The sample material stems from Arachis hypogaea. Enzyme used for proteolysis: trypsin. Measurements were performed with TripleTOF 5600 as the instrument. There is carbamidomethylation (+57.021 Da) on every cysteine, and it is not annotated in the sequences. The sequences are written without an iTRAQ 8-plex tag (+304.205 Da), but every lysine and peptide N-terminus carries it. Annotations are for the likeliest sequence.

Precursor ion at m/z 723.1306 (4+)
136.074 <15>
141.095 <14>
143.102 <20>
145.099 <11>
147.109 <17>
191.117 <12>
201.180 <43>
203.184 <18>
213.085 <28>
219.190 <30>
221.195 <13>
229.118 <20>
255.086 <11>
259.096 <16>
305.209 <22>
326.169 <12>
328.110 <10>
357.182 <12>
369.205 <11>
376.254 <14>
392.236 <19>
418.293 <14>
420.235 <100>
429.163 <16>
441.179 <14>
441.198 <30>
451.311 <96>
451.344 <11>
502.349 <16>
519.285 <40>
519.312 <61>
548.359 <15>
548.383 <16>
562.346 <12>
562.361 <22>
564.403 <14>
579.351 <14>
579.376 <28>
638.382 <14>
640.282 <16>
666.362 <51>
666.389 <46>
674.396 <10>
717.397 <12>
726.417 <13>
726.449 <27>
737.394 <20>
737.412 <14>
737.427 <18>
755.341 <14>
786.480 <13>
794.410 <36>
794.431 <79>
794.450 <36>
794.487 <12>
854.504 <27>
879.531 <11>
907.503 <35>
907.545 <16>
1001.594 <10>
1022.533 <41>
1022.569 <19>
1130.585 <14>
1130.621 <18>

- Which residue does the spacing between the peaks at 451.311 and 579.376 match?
  They sit 128.065 apart, and that matches glutamine (Q) (residue mass 128.059).

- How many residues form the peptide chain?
  Its length is 21 residues.

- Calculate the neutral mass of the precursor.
  That works out to 2888.493 Da: (m/z − 1.00728) × 4.

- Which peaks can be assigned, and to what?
  451.311	y1
579.376	y2
726.449	y3
854.504	y5
1130.621	y7
420.235	b1
519.312	b2
666.389	b3
737.412	b4
794.431	b5
907.503	b6
1022.533	b7
562.346	y2-NH3
638.382	a3
326.169	IDP internal

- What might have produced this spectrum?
  DVFAGIDPNLDAQVEFGAFQK
Probability: 99%
Competing matches: none

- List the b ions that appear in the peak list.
  b1, b2, b3, b4, b5, b6 and b7.